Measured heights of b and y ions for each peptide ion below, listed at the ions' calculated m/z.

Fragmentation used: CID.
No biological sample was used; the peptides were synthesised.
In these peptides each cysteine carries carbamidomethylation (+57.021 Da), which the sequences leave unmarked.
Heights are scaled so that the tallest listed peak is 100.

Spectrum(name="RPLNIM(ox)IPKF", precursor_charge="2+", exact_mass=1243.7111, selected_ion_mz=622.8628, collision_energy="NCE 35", peak_list=[(854.492,100,"b7"),(391.234,30,"y3"),(540.323,16,"b9(2+)"),(741.408,10,"b6"),(594.372,6,"b5"),(427.749,5,"b7(2+)"),(476.276,5,"b8(2+)"),(504.318,4,"y4"),(294.181,3,"y2"),(371.207,3,"b6(2+)"),(439.744,2,"y7(2+)"),(481.288,2,"b4"),(1079.639,2,"b9"),(1088.617,2,"y9"),(951.544,1,"b8")])

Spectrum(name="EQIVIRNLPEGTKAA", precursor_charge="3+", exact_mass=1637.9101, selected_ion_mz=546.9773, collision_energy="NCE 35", peak_list=[(673.352,100,"y7"),(337.179,66,"y7(2+)"),(634.870,42,"y12(2+)"),(528.793,41,"y10(2+)"),(585.336,40,"y11(2+)"),(691.412,36,"y13(2+)"),(483.790,31,"b8(2+)"),(576.299,12,"y6"),(447.256,9,"y5"),(775.438,8,"b14(2+)"),(532.317,7,"b9(2+)"),(470.261,6,"b4"),(739.446,6,"b6"),(596.838,4,"b10(2+)"),(258.108,3,"b2"),(371.193,3,"b3"),(393.721,3,"y8(2+)"),(427.248,3,"b7(2+)"),(755.441,3,"y14(2+)"),(966.573,3,"b8"),(450.743,2,"y9(2+)"),(625.349,2,"b11(2+)"),(675.872,2,"b12(2+)"),(786.436,2,"y8"),(390.235,1,"y4"),(583.345,1,"b5"),(853.489,1,"b7")])

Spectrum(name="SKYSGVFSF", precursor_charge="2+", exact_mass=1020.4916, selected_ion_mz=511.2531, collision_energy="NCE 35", peak_list=[(622.320,100,"b6"),(400.187,71,"y3"),(769.388,50,"b7"),(856.420,38,"b8"),(253.118,33,"y2"),(806.372,29,"y7"),(166.086,18,"y1"),(466.230,18,"b4"),(216.134,15,"b2"),(556.277,12,"y5"),(428.714,9,"b8(2+)"),(643.309,7,"y6"),(379.198,6,"b3"),(467.737,4,"y8(2+)"),(499.255,3,"y4"),(523.251,3,"b5")])

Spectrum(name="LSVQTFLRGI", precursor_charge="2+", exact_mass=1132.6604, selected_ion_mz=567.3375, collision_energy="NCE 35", peak_list=[(706.425,100,"y6"),(458.309,85,"y4"),(834.483,71,"y7"),(473.279,70,"b8(2+)"),(467.279,68,"y8(2+)"),(605.377,59,"y5"),(345.224,53,"y3"),(501.790,53,"b9(2+)"),(945.552,48,"b8"),(529.298,29,"b5"),(933.552,26,"y8"),(428.250,25,"b4"),(676.366,16,"b6"),(789.451,15,"b7"),(417.745,14,"y7(2+)"),(510.795,14,"y9(2+)"),(1020.584,12,"y9"),(201.123,9,"b2"),(189.123,8,"y2"),(1002.573,8,"b9"),(300.192,5,"b3"),(353.716,2,"y6(2+)")])

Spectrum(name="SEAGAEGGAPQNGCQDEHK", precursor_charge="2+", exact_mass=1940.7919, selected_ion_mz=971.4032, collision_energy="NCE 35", peak_list=[(1212.506,100,"y10"),(1397.586,25,"y13"),(863.366,20,"y17(2+)"),(873.352,16,"y7"),(730.300,12,"b9"),(1340.565,12,"y12"),(1529.592,10,"b16"),(606.757,8,"y10(2+)"),(987.395,8,"y8"),(1526.629,8,"y14"),(827.847,7,"y16(2+)"),(1283.543,7,"y11"),(670.786,5,"y12(2+)"),(545.220,4,"b6"),(602.242,4,"b7"),(1069.454,4,"b12"),(642.275,3,"y11(2+)"),(656.300,3,"y5"),(927.887,3,"y18(2+)"),(528.241,2,"y4"),(763.818,2,"y14(2+)"),(898.350,2,"b18(2+)"),(1658.635,2,"b17"),(1795.694,2,"b18"),(416.178,1,"b5"),(699.297,1,"y13(2+)"),(799.337,1,"y15(2+)"),(1414.565,1,"b15")])

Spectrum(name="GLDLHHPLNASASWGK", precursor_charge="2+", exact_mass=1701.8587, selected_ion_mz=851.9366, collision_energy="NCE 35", peak_list=[(1030.532,100,"y10"),(673.342,45,"b6"),(1167.591,39,"y11"),(823.426,37,"y15(2+)"),(709.370,25,"y13(2+)"),(820.395,18,"y8"),(536.283,17,"b5"),(770.394,13,"b7"),(1155.591,12,"b11"),(778.884,11,"b15(2+)"),(766.884,8,"y14(2+)"),(652.828,7,"y12(2+)"),(706.352,7,"y7"),(635.315,6,"y6"),(477.246,5,"y4"),(584.299,5,"y11(2+)"),(750.373,5,"b14(2+)"),(1068.558,5,"b10"),(1226.628,5,"b12"),(1313.660,5,"b13"),(1556.760,5,"b15"),(657.333,4,"b13(2+)"),(883.478,4,"b8"),(933.479,4,"y9"),(1304.649,4,"y12"),(1499.739,4,"b14"),(390.214,3,"y3"),(548.283,3,"y5"),(997.521,3,"b9"),(534.783,2,"b10(2+)"),(578.299,2,"b11(2+)"),(613.817,2,"b12(2+)"),(286.140,1,"b3"),(399.224,1,"b4"),(410.701,1,"y8(2+)"),(442.243,1,"b8(2+)")])

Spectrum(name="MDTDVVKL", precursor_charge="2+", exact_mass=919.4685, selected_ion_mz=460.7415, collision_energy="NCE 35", peak_list=[(674.408,100,"y6"),(789.435,93,"y7"),(661.286,55,"b6"),(247.075,50,"b2"),(260.197,50,"y2"),(359.265,25,"y3"),(573.361,23,"y5"),(562.218,20,"b5"),(395.194,16,"b7(2+)"),(348.122,14,"b3"),(337.708,4,"y6(2+)"),(132.102,3,"y1"),(229.670,1,"y4(2+)")])

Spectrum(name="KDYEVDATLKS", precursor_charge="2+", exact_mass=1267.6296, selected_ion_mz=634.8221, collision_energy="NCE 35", peak_list=[(1035.499,100,"b9"),(582.301,50,"b10(2+)"),(1140.542,44,"y10"),(750.330,35,"b6"),(519.314,31,"y5"),(1025.515,24,"y9"),(922.415,19,"b8"),(733.409,15,"y7"),(536.235,11,"b4"),(862.452,11,"y8"),(234.145,9,"y2"),(821.368,8,"b7"),(244.129,7,"b2"),(347.229,6,"y3"),(407.193,6,"b3"),(448.277,6,"y4"),(518.253,6,"b9(2+)"),(431.729,3,"y8(2+)"),(461.711,3,"b8(2+)"),(367.208,2,"y7(2+)"),(513.261,2,"y9(2+)"),(570.775,2,"y10(2+)"),(375.669,1,"b6(2+)"),(411.187,1,"b7(2+)"),(1163.594,1,"b10")])

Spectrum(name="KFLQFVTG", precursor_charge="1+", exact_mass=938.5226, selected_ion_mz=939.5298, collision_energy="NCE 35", peak_list=[(763.450,100,"b6"),(864.498,59,"b7"),(664.366,21,"y6"),(389.255,19,"b3"),(517.313,8,"b4"),(551.282,6,"y5"),(276.155,2,"y3"),(423.224,2,"y4"),(811.435,2,"y7")])

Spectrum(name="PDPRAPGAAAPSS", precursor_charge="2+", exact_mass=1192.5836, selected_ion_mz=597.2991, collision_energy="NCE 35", peak_list=[(491.259,100,"y11(2+)"),(904.464,92,"b10"),(290.135,50,"y3"),(544.778,30,"b12(2+)"),(981.511,23,"y11"),(501.262,20,"b11(2+)"),(657.320,10,"y8"),(833.426,10,"b9"),(537.278,9,"b5"),(361.172,8,"y4"),(452.735,8,"b10(2+)"),(213.087,7,"b2"),(560.267,7,"y7"),(762.389,5,"b8"),(381.698,3,"b8(2+)"),(466.241,3,"b4"),(503.246,3,"y6"),(417.217,2,"b9(2+)"),(634.331,2,"b6"),(728.357,2,"y9")])

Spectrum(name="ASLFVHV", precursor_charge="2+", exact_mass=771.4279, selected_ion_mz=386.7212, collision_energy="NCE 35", peak_list=[(614.366,100,"y5"),(501.282,83,"y4"),(307.687,44,"y5(2+)"),(159.076,32,"b2"),(354.214,27,"y3"),(255.145,13,"y2"),(419.229,13,"b4"),(272.160,8,"b3"),(701.398,8,"y6"),(328.182,5,"b6(2+)"),(351.203,5,"y6(2+)"),(655.356,5,"b6"),(518.297,4,"b5"),(118.086,1,"y1")])

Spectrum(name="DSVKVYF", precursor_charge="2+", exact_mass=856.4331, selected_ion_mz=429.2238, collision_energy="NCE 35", peak_list=[(692.361,100,"b6"),(166.086,64,"y1"),(655.381,60,"y5"),(556.313,55,"y4"),(203.066,23,"b2"),(329.150,20,"y2"),(529.298,15,"b5"),(302.135,8,"b3"),(346.684,8,"b6(2+)"),(371.710,4,"y6(2+)"),(328.194,2,"y5(2+)")])

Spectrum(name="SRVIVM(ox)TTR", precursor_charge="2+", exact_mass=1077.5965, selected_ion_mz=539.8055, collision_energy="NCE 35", peak_list=[(835.471,100,"y7"),(244.140,72,"b2"),(555.361,69,"b5"),(736.402,64,"y6"),(623.318,62,"y5"),(175.119,56,"y1"),(456.293,51,"b4"),(904.492,46,"b8"),(524.250,38,"y4"),(276.167,33,"y2"),(702.397,33,"b6"),(377.214,26,"y3"),(343.209,21,"b3"),(803.444,21,"b7"),(418.239,18,"y7(2+)"),(496.289,15,"y8(2+)"),(228.650,10,"b4(2+)"),(312.163,5,"y5(2+)"),(351.702,5,"b6(2+)"),(402.226,5,"b7(2+)"),(452.750,5,"b8(2+)"),(368.705,3,"y6(2+)")])